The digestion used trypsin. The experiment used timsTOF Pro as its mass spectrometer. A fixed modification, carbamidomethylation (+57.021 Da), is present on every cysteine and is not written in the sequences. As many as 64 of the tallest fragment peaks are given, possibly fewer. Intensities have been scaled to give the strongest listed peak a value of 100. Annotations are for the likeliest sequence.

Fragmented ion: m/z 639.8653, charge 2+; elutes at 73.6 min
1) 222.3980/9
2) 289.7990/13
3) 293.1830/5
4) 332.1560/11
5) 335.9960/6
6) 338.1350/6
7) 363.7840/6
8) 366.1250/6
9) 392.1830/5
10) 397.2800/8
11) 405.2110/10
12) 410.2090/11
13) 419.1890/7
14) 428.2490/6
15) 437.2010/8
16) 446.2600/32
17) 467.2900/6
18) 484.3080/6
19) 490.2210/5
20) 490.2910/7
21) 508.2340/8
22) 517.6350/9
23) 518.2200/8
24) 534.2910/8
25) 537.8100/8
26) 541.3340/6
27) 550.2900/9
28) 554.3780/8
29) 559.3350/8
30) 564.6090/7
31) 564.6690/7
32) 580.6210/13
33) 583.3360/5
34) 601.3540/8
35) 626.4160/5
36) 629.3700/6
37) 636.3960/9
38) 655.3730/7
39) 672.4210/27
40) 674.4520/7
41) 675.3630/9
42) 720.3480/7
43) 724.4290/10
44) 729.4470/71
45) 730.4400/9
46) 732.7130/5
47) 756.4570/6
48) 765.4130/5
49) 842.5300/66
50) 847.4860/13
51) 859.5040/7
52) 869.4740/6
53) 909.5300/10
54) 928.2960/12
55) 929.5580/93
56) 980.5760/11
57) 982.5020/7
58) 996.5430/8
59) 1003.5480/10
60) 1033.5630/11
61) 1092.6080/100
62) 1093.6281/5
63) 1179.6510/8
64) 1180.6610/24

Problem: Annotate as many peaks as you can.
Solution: 446.2600 (y4) | 559.3350 (y5) | 672.4210 (y6) | 729.4470 (y7) | 842.5300 (y8) | 929.5580 (y9) | 1092.6080 (y10) | 1179.6510 (y11) | 437.2010 (b4) | 550.2900 (b5) | 428.2490 (y4-H2O) | 541.3340 (y5-H2O) | 537.8100 (y10-H2O^2+) | 332.1560 (b3-H2O) | 419.1890 (b4-H2O) | 338.1350 (int(SYS)) | 397.2800 (int(LGLI))

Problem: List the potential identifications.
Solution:
1. VSYSLGLILGEK, confident, 99%

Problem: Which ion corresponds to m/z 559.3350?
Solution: Peak m/z 559.3350 -> y5: the last 5 residues (ILGEK), charge 1+.

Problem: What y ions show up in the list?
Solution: y4, y5, y6, y7, y8, y9, y10 and y11.